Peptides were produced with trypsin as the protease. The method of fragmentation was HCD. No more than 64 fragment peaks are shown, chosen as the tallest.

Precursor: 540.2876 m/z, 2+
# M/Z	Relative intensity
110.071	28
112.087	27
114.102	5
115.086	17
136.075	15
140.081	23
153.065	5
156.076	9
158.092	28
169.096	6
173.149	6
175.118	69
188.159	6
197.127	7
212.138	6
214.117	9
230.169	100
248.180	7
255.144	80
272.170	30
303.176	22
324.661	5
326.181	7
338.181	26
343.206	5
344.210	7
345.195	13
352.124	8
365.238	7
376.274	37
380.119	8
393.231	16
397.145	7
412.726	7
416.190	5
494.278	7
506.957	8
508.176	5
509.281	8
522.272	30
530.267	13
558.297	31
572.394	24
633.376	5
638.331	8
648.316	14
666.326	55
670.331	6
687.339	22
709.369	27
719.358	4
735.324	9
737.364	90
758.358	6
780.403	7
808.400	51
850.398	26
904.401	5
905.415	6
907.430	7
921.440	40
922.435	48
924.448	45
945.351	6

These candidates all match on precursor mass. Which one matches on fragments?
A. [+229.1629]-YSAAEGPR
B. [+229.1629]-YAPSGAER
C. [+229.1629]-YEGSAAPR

Choice C, [+229.1629]-YEGSAAPR.

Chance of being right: 99%
Peak annotations:
ion	m/z
imm R-NH3	112.087
imm Y	136.075
y1-NH3	158.092
int(AP)	169.096
y1	175.118
intact tag	230.169
y2-NH3	255.144
y2	272.170
y3-NH3	326.181
y3	343.206
a1	365.238
b1	393.231
a2	494.278
b2	522.272
y6	558.297
a4	638.331
b4-H2O	648.316
b4	666.326
y7	687.339
a5	709.369
b5-H2O	719.358
b5	737.364
a6	780.403
b6	808.400